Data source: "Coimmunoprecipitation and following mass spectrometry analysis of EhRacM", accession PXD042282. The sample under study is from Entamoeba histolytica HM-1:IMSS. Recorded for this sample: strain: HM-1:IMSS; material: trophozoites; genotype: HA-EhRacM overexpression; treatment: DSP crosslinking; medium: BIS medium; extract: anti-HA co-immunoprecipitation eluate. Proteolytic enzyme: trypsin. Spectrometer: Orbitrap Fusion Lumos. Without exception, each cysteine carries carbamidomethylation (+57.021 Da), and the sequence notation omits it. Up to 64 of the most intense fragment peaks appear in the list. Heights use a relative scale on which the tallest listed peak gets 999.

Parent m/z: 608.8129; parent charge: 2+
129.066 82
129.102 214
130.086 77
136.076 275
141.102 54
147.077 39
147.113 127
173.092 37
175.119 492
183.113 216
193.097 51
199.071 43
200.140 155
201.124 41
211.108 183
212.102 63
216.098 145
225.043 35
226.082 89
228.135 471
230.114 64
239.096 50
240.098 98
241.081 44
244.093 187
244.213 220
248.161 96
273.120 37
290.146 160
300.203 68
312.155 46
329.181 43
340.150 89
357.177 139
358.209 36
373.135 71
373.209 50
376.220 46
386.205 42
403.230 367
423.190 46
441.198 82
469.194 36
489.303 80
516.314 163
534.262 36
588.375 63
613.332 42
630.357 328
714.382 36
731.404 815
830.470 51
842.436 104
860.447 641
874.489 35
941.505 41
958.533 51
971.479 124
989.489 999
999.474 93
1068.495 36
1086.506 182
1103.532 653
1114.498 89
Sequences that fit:
  INEETNILDR (very high, 99%)
Modifications: none | Molecular formula: C50H85N15O20 | Mass error: +1.4 ppm | Intensity explained: 70% | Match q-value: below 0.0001 | Protein: Uncharacterized protein (EHI_035980, C4M7F7) | Position in protein: 533-542 | Taxon: Entamoeba histolytica
Fragment matches: {"989.489": "y(8)", "731.404": "y(6)", "1103.532": "y(9)", "860.447": "y(7)", "175.119": "y(1)", "228.135": "b(2)", "403.230": "y(3)", "630.357": "y(5)", "244.093": "internal NE", "211.108": "b(2)-NH3", "1086.506": "y(9)-NH3", "516.314": "y(4)", "290.146": "y(2)", "200.140": "a(2)", "216.098": "internal TN", "357.177": "b(3)", "971.479": "y(8)-H2O", "842.436": "y(7)-H2O", "340.150": "b(3)-NH3", "226.082": "internal NE-H2O", "373.135": "internal NEE", "329.181": "a(3)", "386.205": "y(3)-NH3", "613.332": "y(5)-NH3", "273.120": "y(2)-NH3", "469.194": "b(4)-NH3", "714.382": "y(6)-NH3"}